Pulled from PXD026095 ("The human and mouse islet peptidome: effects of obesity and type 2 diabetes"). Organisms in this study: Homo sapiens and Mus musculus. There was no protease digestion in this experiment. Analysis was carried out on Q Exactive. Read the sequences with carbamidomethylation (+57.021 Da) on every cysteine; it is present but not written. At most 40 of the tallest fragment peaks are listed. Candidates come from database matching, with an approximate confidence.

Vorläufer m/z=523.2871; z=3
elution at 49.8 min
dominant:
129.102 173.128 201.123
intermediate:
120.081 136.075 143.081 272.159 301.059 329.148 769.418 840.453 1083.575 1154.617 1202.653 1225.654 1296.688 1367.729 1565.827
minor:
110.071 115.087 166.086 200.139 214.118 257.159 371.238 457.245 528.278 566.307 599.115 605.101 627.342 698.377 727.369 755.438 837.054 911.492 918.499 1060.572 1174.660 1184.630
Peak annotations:
  166.086 y1
  329.148 y2
  457.245 y3
  528.278 y4
  1083.575 y9
  1154.617 y10
  1225.654 y11
  1296.688 y12
  1367.729 y13
  201.123 b2
  272.159 b3
  173.128 a2
  115.087 int(AA-CO)
  143.081 int(AA)
  200.139 int(AK)
  214.118 int(AAA)
  257.159 int(KQ)
  120.081 immonium F
  136.075 immonium Y
Best hit: SLAAAAGKQELAKYF (99%)
Modifications: none; Chemical formula: C72H114N18O21; Monoisotopic mass: 1566.8406 Da; Precursor mass error: -0.7 ppm; Intensity explained: 63%; Bonds covered: 9 of 14; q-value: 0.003; Protein's organism: Homo sapiens; Order not fixed by the main ion series: S1-L2, G7-L11